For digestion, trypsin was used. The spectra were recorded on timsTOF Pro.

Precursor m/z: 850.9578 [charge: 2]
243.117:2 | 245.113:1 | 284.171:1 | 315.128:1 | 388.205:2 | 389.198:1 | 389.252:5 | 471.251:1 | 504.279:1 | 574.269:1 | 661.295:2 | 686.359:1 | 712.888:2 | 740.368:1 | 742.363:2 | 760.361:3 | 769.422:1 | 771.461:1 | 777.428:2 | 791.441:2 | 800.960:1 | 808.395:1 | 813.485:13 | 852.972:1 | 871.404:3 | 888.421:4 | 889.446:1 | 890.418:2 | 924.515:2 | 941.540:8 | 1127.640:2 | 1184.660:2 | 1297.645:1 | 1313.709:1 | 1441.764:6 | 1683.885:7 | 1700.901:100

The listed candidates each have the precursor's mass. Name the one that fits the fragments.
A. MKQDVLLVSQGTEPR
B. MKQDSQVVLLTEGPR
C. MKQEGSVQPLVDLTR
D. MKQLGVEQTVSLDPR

Candidate C.

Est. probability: 0.99
Fragment matches:
- 243.117: b2-NH3
- 315.128: internal QEG
- 388.205: b3
- 389.252: y3
- 504.279: y4
- 574.269: b5
- 661.295: b6
- 742.363: b7-H2O
- 760.361: b7
- 813.485: y7
- 871.404: b8-NH3
- 888.421: b8
- 924.515: y8-NH3
- 941.540: y8
- 1127.640: y10
- 1184.660: y11
- 1313.709: y12
- 1441.764: y13
- 1700.901: p